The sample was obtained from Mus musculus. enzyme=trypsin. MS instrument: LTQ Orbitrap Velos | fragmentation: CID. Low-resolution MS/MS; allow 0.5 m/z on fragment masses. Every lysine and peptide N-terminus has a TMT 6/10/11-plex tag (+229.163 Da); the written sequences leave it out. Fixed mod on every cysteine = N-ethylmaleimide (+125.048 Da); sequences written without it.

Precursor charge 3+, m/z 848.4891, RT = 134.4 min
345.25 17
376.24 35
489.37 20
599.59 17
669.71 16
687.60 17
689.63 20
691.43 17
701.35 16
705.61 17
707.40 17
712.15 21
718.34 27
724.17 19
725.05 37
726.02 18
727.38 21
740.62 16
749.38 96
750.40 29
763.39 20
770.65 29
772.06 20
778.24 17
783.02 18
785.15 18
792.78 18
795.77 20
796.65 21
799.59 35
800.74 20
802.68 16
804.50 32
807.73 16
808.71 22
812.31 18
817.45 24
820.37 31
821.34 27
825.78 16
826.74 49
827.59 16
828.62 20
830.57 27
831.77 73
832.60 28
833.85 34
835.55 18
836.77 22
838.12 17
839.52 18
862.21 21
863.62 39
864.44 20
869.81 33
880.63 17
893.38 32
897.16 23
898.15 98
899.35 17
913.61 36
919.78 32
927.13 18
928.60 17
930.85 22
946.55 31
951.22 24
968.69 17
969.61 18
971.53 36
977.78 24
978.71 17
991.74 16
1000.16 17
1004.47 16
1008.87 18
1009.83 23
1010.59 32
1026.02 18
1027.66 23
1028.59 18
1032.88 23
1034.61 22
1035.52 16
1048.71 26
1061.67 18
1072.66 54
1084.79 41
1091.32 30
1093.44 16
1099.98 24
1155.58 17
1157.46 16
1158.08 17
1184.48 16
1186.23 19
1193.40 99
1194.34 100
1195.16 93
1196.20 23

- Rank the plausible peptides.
  DMIEVETQFKDFLLK
Probability: 99%

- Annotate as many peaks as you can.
  b1	345.25
y1	376.24
y2	489.37
b4	718.34
y4 or y8(2+)	749.38
y9(2+)	799.59
b5	817.45
b11(2+)	898.15
y11(2+)	913.61
b6	946.55
b12(2+)	971.53
y13(2+)	1034.61
b14(2+)	1084.79